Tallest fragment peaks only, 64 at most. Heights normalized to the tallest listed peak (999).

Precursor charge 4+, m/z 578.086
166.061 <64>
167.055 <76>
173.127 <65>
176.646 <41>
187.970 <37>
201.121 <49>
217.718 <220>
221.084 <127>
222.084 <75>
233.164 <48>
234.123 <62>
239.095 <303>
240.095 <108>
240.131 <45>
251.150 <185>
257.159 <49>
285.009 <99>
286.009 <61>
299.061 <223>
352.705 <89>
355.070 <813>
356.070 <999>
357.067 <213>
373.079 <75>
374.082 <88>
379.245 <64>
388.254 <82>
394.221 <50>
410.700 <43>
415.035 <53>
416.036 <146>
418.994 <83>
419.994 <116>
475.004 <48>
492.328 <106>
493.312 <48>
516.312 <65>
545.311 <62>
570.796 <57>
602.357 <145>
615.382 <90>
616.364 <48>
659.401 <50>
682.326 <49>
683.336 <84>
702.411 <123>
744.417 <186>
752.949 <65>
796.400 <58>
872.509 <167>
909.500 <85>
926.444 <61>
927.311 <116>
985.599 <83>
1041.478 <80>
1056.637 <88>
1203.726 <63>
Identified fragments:
y3: 388.25
y4: 516.31
y5: 615.38
y6: 744.42
y7: 872.51
y8: 985.60
y8^2: 493.31
y9: 1056.64
y10: 1203.73
y10^2: 602.36
y12^2: 702.41
y13^2: 752.95
y16^2: 909.50
b2: 251.15
b3: 379.25
b4: 492.33
b6^2: 352.71
y2-H2O: 257.16
b7-H2O^2: 394.22
Proposed sequence: IHKLPDTTSIFALKEVQLQK
Confidence: secure
Could also be: -
Mods: none; Matched intensity: 27%; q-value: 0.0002; Source protein: Cyclin-dependent kinase 16 (Cdk16, Q04735); Order not shown by the fragments: I1-H2, P5-D6, S9-I10, L18-K20

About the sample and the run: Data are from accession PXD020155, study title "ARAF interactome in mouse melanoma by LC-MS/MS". In terms of species, the sample is from Mus musculus. The sample: strain: NRAS-mutated mouse melanoma cells; material: cultured melanoma cells; medium: HAM F-12 with 10% fetal bovine serum; extract: anti-ARAF immunoprecipitation, on-bead tryptic digest. The enzyme used for digestion was trypsin. The peptide ions were fragmented by HCD; the mass spectrometer was Q Exactive HF-X.